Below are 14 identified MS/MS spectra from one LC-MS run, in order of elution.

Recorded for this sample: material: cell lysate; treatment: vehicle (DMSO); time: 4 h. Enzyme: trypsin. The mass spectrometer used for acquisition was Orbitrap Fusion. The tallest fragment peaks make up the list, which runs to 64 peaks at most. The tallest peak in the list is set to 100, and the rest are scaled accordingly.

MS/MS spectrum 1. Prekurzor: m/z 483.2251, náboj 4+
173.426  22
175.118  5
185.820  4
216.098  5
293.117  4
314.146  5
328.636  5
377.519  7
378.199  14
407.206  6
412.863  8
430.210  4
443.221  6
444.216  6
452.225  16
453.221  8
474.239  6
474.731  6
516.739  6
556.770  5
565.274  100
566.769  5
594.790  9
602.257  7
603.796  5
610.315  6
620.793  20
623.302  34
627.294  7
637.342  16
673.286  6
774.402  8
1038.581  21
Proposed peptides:
  SGQSQNAQPEEHGKGGYR: strong
Peak annotations:
* 565.274 = y10^2+
* 620.793 = y11-17^2+
* 452.225 = y4
* 637.342 = y6
* 774.402 = y7
* 602.257 = b6
* 516.739 = y9^2+
* 673.286 = b7
* 443.221 = y8-18^2+
* 314.146 = internal QNA
* 216.098 = internal QS
* 175.118 = y1

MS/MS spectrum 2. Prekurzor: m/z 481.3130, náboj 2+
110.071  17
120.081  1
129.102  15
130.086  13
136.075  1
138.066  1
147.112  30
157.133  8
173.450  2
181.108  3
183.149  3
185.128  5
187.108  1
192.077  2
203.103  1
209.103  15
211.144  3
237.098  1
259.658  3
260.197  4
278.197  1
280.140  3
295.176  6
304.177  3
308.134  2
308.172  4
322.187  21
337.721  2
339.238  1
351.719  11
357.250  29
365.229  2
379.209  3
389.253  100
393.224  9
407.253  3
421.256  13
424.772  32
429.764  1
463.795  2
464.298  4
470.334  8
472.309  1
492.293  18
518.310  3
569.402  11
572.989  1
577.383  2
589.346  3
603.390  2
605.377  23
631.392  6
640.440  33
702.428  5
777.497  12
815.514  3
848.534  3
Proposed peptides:
  IAHAVLPIK: very strong
Peak annotations:
* 389.253 = y7^2+
* 640.440 = y6
* 424.772 = y8^2+
* 147.112 = y1
* 357.250 = y3
* 605.377 = b6
* 322.187 = b3
* 492.293 = b5
* 110.071 = imm(H)
* 129.102 = y1-18
* 209.103 = internal AH
* 421.256 = internal HAVL
* 130.086 = y1-17
* 777.497 = y7
* 569.402 = y5
* 351.719 = b7^2+
* 393.224 = b4
* 470.334 = y4
* 157.133 = a2
* 185.128 = b2
* 702.428 = b7
* 464.298 = a5
* 308.172 = internal HAV
* 260.197 = y2
* 848.534 = y8
* 815.514 = b8
* 211.144 = internal LP
* 304.177 = b3-18
* 280.140 = internal AHA
* 183.149 = internal LP-28
* 379.209 = internal AHAV
* 181.108 = internal AH-28
* 577.383 = a6
* 365.229 = a4
* 339.238 = y3-18
* 472.309 = precursor-18^2+

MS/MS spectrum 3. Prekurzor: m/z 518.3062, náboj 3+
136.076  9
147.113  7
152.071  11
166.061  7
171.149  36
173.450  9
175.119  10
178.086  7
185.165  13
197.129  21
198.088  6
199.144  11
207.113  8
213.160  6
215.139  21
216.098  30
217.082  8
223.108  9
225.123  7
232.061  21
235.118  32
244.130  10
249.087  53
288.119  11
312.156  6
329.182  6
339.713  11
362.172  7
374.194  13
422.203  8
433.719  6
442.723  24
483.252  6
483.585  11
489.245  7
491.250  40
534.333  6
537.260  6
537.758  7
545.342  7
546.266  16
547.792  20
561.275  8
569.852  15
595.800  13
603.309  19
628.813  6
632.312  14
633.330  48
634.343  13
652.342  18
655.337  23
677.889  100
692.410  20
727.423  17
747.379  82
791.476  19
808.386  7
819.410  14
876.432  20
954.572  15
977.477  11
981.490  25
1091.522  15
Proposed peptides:
  VVSEAIALRPQIEK: strong
Protein: SIS domain-containing protein (WMQ36_08005, A0ABV1D3F3)
Taxon: Enterocloster hominis
Peak annotations:
* 677.889 = y12^2+
* 171.149 = a2
* 727.423 = y13^2+
* 569.852 = y10^2+
* 954.572 = y8
* 199.144 = b2
* 147.113 = y1
* 534.333 = y9^2+

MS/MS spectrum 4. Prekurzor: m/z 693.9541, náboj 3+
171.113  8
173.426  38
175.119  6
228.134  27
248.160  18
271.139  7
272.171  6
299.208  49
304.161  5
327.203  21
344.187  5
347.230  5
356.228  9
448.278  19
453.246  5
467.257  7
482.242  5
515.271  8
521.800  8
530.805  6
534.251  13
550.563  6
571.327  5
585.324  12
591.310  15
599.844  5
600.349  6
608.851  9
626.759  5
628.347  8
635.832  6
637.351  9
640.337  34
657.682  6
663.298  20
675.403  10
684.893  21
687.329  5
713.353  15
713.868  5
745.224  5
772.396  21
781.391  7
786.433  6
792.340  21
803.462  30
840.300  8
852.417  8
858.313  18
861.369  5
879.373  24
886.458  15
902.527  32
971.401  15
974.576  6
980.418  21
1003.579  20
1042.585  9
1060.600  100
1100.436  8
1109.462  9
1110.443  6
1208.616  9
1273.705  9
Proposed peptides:
  C[+58.0055]PHC[+58.0055]TSLLETSEETERE: strong
Protein: Large-conductance mechanosensitive channel (mscL, C0CXQ8)
Taxon: [Clostridium] asparagiforme
Peak annotations:
* 879.373 = y7
* 792.340 = y6
* 980.418 = y8
* 663.298 = y5
* 858.313 = b7
* 971.401 = b8
* 534.251 = y4
* 1109.462 = y9
* 1100.436 = b9
* 840.300 = b7-18
* 745.224 = b6
* 304.161 = y2
* 861.369 = y7-18

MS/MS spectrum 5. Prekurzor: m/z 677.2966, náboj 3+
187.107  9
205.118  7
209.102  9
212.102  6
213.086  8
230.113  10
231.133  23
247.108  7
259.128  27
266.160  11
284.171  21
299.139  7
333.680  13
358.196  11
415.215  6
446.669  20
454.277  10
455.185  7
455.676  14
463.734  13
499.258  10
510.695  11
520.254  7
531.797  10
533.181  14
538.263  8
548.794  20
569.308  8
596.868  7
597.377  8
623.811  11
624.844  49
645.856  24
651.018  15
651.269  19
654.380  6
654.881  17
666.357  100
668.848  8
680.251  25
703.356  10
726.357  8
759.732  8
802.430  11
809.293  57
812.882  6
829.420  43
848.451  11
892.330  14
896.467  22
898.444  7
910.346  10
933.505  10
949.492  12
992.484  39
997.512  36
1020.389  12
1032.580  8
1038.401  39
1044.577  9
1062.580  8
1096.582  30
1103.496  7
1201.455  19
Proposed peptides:
  HAYC[+58.0055]FETQYYPDAVHK: strong
Protein: Aldose 1-epimerase (CLOSTASPAR_02670, C0D088)
Taxon: [Clostridium] asparagiforme
Peak annotations:
* 666.357 = y6
* 809.293 = b6
* 829.420 = y7
* 992.484 = y8
* 1038.401 = b8
* 680.251 = b5
* 284.171 = y2
* 446.669 = b7-18^2+
* 1201.455 = b9
* 892.330 = b7-18
* 455.676 = b7^2+
* 533.181 = b4
* 333.680 = y6^2+
* 1020.389 = b8-18
* 510.695 = b8-18^2+
* 266.160 = y2-18
* 910.346 = b7
* 454.277 = y4
* 230.113 = internal TQ
* 209.102 = b2
* 213.086 = internal PD
* 569.308 = y5
* 520.254 = internal PDAVH
* 212.102 = internal TQ-18
* 415.215 = y7^2+

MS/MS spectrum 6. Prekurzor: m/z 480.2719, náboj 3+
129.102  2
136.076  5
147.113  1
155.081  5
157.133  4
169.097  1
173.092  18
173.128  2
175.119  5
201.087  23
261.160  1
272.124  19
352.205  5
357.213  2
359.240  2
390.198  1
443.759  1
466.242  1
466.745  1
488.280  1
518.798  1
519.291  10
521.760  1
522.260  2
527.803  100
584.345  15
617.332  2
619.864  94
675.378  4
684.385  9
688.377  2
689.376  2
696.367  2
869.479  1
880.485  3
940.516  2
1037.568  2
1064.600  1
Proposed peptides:
  AEAIPALREELAR: very strong
Protein: Thiamine pyrophosphate-binding protein (WMQ36_17180, A0ABV1DAC0)
Taxon: Enterocloster hominis
Peak annotations:
* 527.803 = y9^2+
* 619.864 = y11^2+
* 201.087 = b2
* 272.124 = b3
* 173.092 = a2
* 584.345 = y10^2+
* 519.291 = y9-17^2+
* 684.385 = y12^2+
* 175.119 = y1
* 675.378 = y12-18^2+
* 1037.568 = y9-17
* 359.240 = y3
* 940.516 = y8-17
* 696.367 = internal PALREE
* 518.798 = y9-18^2+
* 443.759 = y7^2+
* 869.479 = y7-17
* 488.280 = y4
* 169.097 = internal PA

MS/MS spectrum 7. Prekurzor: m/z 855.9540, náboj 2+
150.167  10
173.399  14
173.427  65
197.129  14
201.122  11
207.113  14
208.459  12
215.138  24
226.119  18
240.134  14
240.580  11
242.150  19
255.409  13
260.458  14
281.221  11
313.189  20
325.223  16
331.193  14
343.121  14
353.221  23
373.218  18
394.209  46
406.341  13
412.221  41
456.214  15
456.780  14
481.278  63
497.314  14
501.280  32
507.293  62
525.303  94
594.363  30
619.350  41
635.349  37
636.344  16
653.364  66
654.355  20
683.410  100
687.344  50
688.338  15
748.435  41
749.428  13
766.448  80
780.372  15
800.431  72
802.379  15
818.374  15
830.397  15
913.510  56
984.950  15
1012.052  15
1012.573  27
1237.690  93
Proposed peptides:
  ELSGSPQVIIADQPTR: strong
Peak annotations:
* 1237.690 = y11
* 800.431 = y7
* 913.510 = y8
* 687.344 = y6
* 619.350 = y11^2+
* 412.221 = internal SPQV
* 501.280 = y4
* 1012.573 = y9
* 215.138 = a2
* 654.355 = y12-17^2+
* 373.218 = y3
* 456.214 = b5-18

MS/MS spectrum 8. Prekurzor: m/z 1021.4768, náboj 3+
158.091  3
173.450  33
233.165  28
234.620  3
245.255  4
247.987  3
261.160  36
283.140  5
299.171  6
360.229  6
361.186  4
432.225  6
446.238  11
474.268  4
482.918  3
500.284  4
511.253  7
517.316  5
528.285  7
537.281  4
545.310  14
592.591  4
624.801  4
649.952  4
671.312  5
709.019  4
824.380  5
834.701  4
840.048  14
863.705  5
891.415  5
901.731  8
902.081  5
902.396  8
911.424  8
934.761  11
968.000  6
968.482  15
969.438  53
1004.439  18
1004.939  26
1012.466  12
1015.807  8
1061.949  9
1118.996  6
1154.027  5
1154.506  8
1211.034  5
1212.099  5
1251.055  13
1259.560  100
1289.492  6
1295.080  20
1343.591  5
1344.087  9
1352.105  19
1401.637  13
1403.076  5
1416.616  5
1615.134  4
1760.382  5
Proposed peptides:
  LFVNAPNAIDGNYKEKC[+58.0055]DTSSAEFQSR: strong
Protein: Carboxyl transferase domain-containing protein (WMQ36_28285, A0ABV1DGA9)
Taxon: Enterocloster hominis
Peak annotations:
* 1259.560 = y22^2+
* 261.160 = b2
* 233.165 = a2
* 1004.939 = y17^2+ 13C
* 1295.080 = y23^2+
* 1352.105 = y24^2+
* 1004.439 = y17^2+
* 968.482 = b17^2+
* 545.310 = b5
* 1251.055 = y22-17^2+
* 1401.637 = y25^2+
* 1012.466 = y9
* 934.761 = y25^3+
* 1061.949 = y18^2+
* 1344.087 = y24-17^2+ 13C
* 1015.807 = precursor-17^3+
* 911.424 = y8
* 528.285 = b5-17
* 511.253 = internal PNAID
* 432.225 = internal FVNA
* 360.229 = b3
* 299.171 = internal NAI
* 1211.034 = y21^2+
* 1154.027 = y20^2+
* 1343.591 = y24-17^2+
* 283.140 = internal NAP
* 824.380 = y7
* 1416.616 = y12
* 517.316 = a5
* 537.281 = y4
* 361.186 = internal FVN
* 474.268 = b4
* 158.091 = y1-17

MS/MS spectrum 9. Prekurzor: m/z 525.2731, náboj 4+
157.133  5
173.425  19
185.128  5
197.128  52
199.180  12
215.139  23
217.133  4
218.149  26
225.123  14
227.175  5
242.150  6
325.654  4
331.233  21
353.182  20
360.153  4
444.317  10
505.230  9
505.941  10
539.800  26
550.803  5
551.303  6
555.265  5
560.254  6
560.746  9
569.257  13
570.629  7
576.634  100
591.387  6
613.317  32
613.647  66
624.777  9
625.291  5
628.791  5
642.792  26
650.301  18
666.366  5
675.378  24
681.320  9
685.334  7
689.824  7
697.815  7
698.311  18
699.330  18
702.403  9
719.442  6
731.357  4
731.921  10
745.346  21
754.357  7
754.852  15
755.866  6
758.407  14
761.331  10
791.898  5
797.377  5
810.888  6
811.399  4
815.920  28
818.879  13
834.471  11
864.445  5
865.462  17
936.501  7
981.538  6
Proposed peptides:
  EIQPDGSRHPFDQFIIAK: very strong
Peak annotations:
* 576.634 = y15^3+
* 815.920 = y14^2+
* 539.800 = y9^2+
* 218.149 = y2
* 215.139 = a2
* 745.346 = b13-18^2+
* 331.233 = y3
* 353.182 = b3-18
* 650.301 = internal PDGSRH
* 758.407 = y13^2+
* 225.123 = b2-18
* 818.879 = b14-18^2+
* 199.180 = internal II-28
* 834.471 = y7
* 505.941 = y13^3+
* 444.317 = y4
* 681.320 = b12-18^2+
* 981.538 = y8
* 591.387 = y5
* 242.150 = internal IQ
* 719.442 = y6
* 227.175 = internal II
* 157.133 = internal IA-28
* 185.128 = internal IA
* 864.445 = y15^2+
* 360.153 = internal PFD

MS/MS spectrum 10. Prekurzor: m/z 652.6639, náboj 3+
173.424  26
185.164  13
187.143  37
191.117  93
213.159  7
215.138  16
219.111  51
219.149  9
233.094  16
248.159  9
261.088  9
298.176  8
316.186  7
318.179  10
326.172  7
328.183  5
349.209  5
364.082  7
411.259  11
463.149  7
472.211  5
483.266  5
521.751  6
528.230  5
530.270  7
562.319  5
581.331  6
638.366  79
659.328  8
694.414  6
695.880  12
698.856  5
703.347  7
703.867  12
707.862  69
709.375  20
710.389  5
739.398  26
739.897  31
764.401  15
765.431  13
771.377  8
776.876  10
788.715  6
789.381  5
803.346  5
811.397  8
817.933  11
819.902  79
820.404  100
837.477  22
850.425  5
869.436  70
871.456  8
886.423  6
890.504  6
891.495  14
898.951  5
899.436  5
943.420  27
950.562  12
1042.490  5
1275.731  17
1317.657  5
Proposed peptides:
  AFVC[+58.0055]SDPDLIKFNVTTK: strong
Protein: Lactaldehyde reductase (fucO, A0A3E2VIX0)
Taxon: Enterocloster citroniae
Peak annotations:
* 820.404 = y14^2+ 13C
* 191.117 = a2
* 819.902 = y14^2+
* 638.366 = y11^2+
* 869.436 = y15^2+
* 219.111 = b2
* 739.897 = y13^2+ 13C
* 739.398 = y13^2+
* 837.477 = y7
* 709.375 = y6
* 1275.731 = y11
* 233.094 = internal VC[+58.0055]-28
* 950.562 = y8
* 695.880 = y12^2+
* 318.179 = b3
* 248.159 = y2
* 261.088 = internal VC[+58.0055]
* 811.397 = y14-17^2+
* 326.172 = internal PDL
* 463.149 = internal VC[+58.0055]SD
* 364.082 = internal C[+58.0055]SD
* 581.331 = y10-17^2+
* 562.319 = y5
* 349.209 = y3

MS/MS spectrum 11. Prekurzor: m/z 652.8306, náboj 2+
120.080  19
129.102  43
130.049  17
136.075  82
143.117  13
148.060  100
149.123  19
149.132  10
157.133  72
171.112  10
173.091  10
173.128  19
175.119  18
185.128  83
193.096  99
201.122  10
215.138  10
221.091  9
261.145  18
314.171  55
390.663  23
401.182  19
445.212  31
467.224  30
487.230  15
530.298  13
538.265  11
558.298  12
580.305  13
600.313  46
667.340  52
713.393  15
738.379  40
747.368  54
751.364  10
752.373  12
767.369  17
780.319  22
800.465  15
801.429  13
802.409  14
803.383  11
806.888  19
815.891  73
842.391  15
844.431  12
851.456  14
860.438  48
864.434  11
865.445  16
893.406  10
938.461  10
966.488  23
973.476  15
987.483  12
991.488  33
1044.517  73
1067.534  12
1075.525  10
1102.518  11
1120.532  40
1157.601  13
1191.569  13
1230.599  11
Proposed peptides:
  LAEMIKDWGIE: very strong
Protein: ABC transporter, substrate-binding protein, family 3 (CLOSTASPAR_00467, C0CU18)
Taxon: [Clostridium] asparagiforme
Peak annotations:
* 148.060 = y1
* 185.128 = b2
* 1044.517 = b9
* 157.133 = a2
* 314.171 = b3
* 747.368 = y6
* 860.438 = y7
* 1120.532 = y9
* 991.488 = y8
* 445.212 = b4
* 261.145 = y2
* 130.049 = y1-18
* 973.476 = y8-18
* 487.230 = internal KDWG
* 143.117 = internal GI-28
* 1157.601 = b10
* 1191.569 = y10
* 801.429 = b7
* 530.298 = a5
* 558.298 = b5
* 987.483 = b8
* 1102.518 = y9-18
* 171.112 = internal GI

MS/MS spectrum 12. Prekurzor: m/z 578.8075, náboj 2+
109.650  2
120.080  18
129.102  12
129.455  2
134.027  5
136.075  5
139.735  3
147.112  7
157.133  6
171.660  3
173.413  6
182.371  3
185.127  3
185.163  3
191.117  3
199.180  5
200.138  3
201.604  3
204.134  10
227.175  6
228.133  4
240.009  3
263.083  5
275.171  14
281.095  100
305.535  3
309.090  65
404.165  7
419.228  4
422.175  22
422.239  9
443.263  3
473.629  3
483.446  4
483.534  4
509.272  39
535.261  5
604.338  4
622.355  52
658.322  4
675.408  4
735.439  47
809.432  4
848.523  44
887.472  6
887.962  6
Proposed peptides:
  C[+58.0055]FLLISFAGK: strong
Peak annotations:
* 281.095 = a2
* 309.090 = b2
* 622.355 = y6
* 735.439 = y7
* 848.523 = y8
* 509.272 = y5
* 422.175 = b3
* 120.080 = imm(F)
* 275.171 = y3
* 129.102 = y1-18
* 204.134 = y2
* 422.239 = y4
* 404.165 = b3-18
* 147.112 = y1
* 227.175 = internal LL
* 199.180 = internal LL-28
* 535.261 = b4
* 134.027 = a1
* 419.228 = internal ISFA

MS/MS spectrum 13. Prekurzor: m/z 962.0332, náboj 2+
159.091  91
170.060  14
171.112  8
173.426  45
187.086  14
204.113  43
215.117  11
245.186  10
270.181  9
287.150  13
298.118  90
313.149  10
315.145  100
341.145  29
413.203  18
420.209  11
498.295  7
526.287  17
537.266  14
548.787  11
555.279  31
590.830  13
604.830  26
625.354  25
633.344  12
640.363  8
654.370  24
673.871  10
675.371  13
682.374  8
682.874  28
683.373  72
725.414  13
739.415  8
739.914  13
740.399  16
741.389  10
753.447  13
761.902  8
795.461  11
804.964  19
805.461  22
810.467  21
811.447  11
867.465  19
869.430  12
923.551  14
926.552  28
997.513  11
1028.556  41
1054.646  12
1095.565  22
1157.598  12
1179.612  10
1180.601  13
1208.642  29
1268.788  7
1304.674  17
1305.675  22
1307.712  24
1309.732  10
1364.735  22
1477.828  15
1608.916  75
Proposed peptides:
  WQPGADTLKPSLDLVGLI: strong
Protein: Alkyl hydroperoxide reductase C (ahpC, A0A3E2VMW0)
Taxon: Enterocloster citroniae
Peak annotations:
* 315.145 = b2
* 159.091 = imm(W)
* 298.118 = b2-17
* 1608.916 = y16
* 555.279 = internal PGADTL
* 341.145 = internal PGAD
* 926.552 = y9
* 625.354 = internal PSLDLV
* 805.461 = y16^2+ 13C
* 804.964 = y16^2+
* 413.203 = internal PSLD
* 526.287 = internal PSLDL
* 287.150 = a2
* 869.430 = b8
* 1054.646 = y10
* 811.447 = b15^2+
* 997.513 = b9
* 245.186 = y2
* 270.181 = internal LVG
* 761.902 = b14^2+
* 1268.788 = y12
Probably co-isolated: FIHINIEPSQIGMVFEPELGIVSDAK (3+, m/z 961.83): y4 420.209, y10 1028.556, y11 1157.598, b10 1179.612, y12 1304.674

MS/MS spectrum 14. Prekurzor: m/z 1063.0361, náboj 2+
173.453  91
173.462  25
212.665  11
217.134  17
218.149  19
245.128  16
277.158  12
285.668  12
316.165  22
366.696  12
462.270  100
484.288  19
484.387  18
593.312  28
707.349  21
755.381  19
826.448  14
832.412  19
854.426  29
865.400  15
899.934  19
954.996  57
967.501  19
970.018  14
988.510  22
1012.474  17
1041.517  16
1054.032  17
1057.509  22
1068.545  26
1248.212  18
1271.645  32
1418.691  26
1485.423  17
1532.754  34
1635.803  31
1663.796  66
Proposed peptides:
  TDEEARELLTLFNMPFAK: strong
Peak annotations:
* 462.270 = y4
* 1663.796 = b14
* 954.996 = y16^2+
* 1532.754 = b13
* 1271.645 = b11
* 1635.803 = a14
* 854.426 = y7
* 593.312 = y5
* 1068.545 = y9
* 1418.691 = b12
* 1057.509 = b9
* 316.165 = internal PFA
* 707.349 = y6
* 832.412 = b14^2+
* 967.501 = y8
* 218.149 = y2
* 217.134 = internal PF-28
* 1054.032 = precursor-18^2+
* 245.128 = internal PF